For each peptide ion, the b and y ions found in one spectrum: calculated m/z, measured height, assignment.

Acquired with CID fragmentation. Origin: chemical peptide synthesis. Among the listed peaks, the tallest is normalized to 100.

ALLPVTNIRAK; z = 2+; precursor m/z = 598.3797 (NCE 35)
185.128		4 b2
298.213		4 b3
351.716		2 y6 2+
374.251		1 y3
449.777		100 y8 2+
487.335		1 y4
506.319		37 y9 2+
702.426		9 y6
801.494		3 y7
898.547		44 y8
1011.631		1 y9

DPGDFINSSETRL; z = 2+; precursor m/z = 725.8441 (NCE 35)
213.087		1 b2
270.108		8 b3
288.203		4 y2
385.135		23 b4
389.251		20 y3
518.293		10 y4
532.204		34 b5
533.780		8 y9 2+
605.325		22 y5
619.804		2 y11 2+
645.288		57 b6
660.297		43 b12 2+
668.331		18 y12 2+
692.357		34 y6
759.331		17 b7
806.400		100 y7
846.363		12 b8
919.484		53 y8
933.395		6 b9
1062.438		10 b10
1066.553		41 y9
1163.485		5 b11
1181.580		9 y10
1238.601		9 y11

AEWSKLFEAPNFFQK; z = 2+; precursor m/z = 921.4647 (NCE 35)
275.171		2 y2
387.166		5 b3
422.240		8 y3
474.198		15 b4
569.308		6 y4
602.293		11 b5
683.351		3 y5
684.869		7 y11 2+
710.848		4 b12 2+
715.377		39 b6
728.385		11 y12 2+
780.404		96 y6
784.383		2 b13 2+
821.425		48 y13 2+
848.412		2 b14 2+
851.441		87 y7
862.446		37 b7
885.946		3 y14 2+
980.484		46 y8
991.488		45 b8
1062.526		52 b9
1127.552		100 y9
1159.578		1 b10
1240.636		73 y10
1273.621		4 b11
1368.731		8 y11
1420.690		11 b12
1455.763		5 y12
1567.758		9 b13
1695.817		5 b14

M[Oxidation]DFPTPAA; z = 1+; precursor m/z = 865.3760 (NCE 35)
258.145		11 y3
263.070		5 b2
359.193		1 y4
410.138		58 b3
456.245		75 y5
507.191		1 b4
603.314		24 y6
608.238		81 b5
705.291		9 b6
718.341		3 y7
776.328		100 b7

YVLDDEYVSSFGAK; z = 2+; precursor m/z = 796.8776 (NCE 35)
263.139		16 b2
275.171		8 y3
376.223		6 b3
422.240		12 y4
491.250		9 b4
509.272		35 y5
596.304		66 y6
606.277		8 b5
665.812		35 y12 2+
695.372		47 y7
715.346		4 y13 2+
735.320		15 b6
858.436		43 y8
898.383		16 b7
987.478		25 y9
997.451		22 b8
1084.483		18 b9
1102.505		37 y10
1171.515		5 b10
1217.532		59 y11
1318.584		11 b11
1330.616		100 y12
1375.605		2 b12
1429.685		2 y13
1446.642		4 b13

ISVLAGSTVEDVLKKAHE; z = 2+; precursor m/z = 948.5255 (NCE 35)
285.119		10 y2
300.192		4 b3
356.156		10 y3
413.276		3 b4
484.313		27 b5
534.788		2 y9 2+
541.334		3 b6
584.322		3 y10 2+
612.346		24 y5
628.366		3 b7
634.846		2 y11 2+
678.362		5 y12 2+
706.903		21 b14 2+
725.430		32 y6
729.414		3 b8
742.391		25 y14 2+
798.933		42 y15 2+
806.469		9 b16 2+
824.499		45 y7
828.483		4 b9
848.467		27 y16 2+
874.999		100 b17 2+
891.983		12 y17 2+
939.526		46 y8
957.525		2 b10
1068.568		44 y9
1072.552		12 b11
1167.637		31 y10
1171.620		7 b12
1268.684		31 y11
1284.705		5 b13
1355.717		22 y12
1412.800		76 b14
1483.775		35 y14
1540.895		23 b15
1596.859		7 y15
1611.932		30 b16

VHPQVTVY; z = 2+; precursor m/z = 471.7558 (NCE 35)
182.081		46 y1
237.135		3 b2
281.150		11 y2
331.685		2 b6 2+
381.219		21 b7 2+
382.197		6 y3
462.246		12 b4
561.314		13 b5
662.362		16 b6
706.377		4 y6
761.430		100 b7

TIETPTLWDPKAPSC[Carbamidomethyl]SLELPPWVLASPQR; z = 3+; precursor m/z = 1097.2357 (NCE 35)
400.230		2 y3
445.229		2 b4
487.262		4 y4
558.299		5 y5
575.822		24 y10 2+
632.364		2 y11 2+
643.330		2 b6
671.383		9 y6
696.885		2 y12 2+
753.427		1 y13 2+
756.414		5 b7
769.398		2 b14 2+
770.452		5 y7
796.943		1 y14 2+
849.414		3 b15 2+
892.930		4 b16 2+
920.475		2 y16 2+
942.493		7 b8
949.472		11 b17 2+
956.531		6 y8
969.001		6 y17 2+
1004.520		6 y18 2+
1013.993		16 b18 2+
1053.584		14 y9
1057.520		17 b9
1068.567		8 y19 2+
1070.535		58 b19 2+
1117.094		41 y20 2+
1119.062		7 b20 2+
1150.637		100 y10
1154.573		1 b10
1167.588		3 b21 2+
1174.607		13 y21 2+
1260.628		4 b22 2+
1263.721		9 y11
1282.668		2 b11
1310.162		6 b23 2+
1324.189		4 y23 2+
1353.705		5 b12
1366.704		6 b24 2+
1374.713		3 y24 2+
1392.763		8 y12
1402.222		5 b25 2+
1423.239		31 y25 2+
1445.738		5 b26 2+
1450.758		2 b13
1473.763		4 y26 2+
1505.848		3 y13
1538.284		6 y27 2+
1558.294		2 b28 2+

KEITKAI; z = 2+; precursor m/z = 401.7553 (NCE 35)
132.102		9 y1
203.139		19 y2
258.145		5 b2
273.186		1 y5 2+
300.689		2 b5 2+
331.234		9 y3
336.208		9 b6 2+
337.708		2 y6 2+
371.229		11 b3
432.282		18 y4
472.277		13 b4
545.366		65 y5
600.372		30 b5
671.409		10 b6
674.408		100 y6

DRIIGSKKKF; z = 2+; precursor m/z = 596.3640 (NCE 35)
272.135		2 b2
294.181		15 y2
385.219		2 b3
422.276		8 y3
449.777		24 b8 2+
498.303		4 b4
513.825		100 b9 2+
538.851		44 y9 2+
550.371		3 y4
555.325		2 b5
642.357		3 b6
694.425		2 y6
770.452		38 b7
807.509		1 y7
898.547		49 b8
920.593		3 y8

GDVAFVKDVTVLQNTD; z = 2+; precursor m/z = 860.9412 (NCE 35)
349.135		6 y3
416.714		3 b8 2+
466.248		1 b9 2+
477.194		10 y4
490.230		3 b5
566.796		2 y10 2+
589.298		9 b6
590.278		54 y5
616.330		2 y11 2+
622.848		2 b12 2+
686.877		8 b13 2+
689.346		12 y6
689.864		2 y12 2+
717.393		5 b7
725.383		7 y13 2+
743.899		8 b14 2+
774.917		8 y14 2+
790.394		15 y7
794.422		20 b15 2+
832.420		18 b8
889.463		2 y8
931.488		17 b9
1004.490		5 y9
1032.536		12 b10
1131.604		100 b11
1132.584		39 y10
1231.653		3 y11
1244.688		29 b12
1372.747		13 b13
1548.827		4 y14

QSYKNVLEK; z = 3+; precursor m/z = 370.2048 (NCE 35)
147.113		28 y1
195.123		4 y3 2+
244.658		16 y4 2+
276.155		16 y2
301.679		20 y5 2+
311.153		4 b5 2+
360.687		60 b6 2+
389.239		100 y3
417.229		8 b7 2+
447.258		32 y7 2+
481.751		60 b8 2+
488.308		28 y4
490.774		96 y8 2+
507.256		8 b4
602.351		12 y5

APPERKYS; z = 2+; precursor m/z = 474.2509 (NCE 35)
169.097		14 b2
266.150		1 b3
269.113		7 y2
340.198		2 b6 2+
341.680		2 y5 2+
390.206		41 y6 2+
395.193		9 b4
397.208		5 y3
421.730		75 b7 2+
438.732		82 y7 2+
551.294		4 b5
553.309		13 y4
679.389		13 b6
682.352		22 y5
779.405		100 y6
876.457		2 y7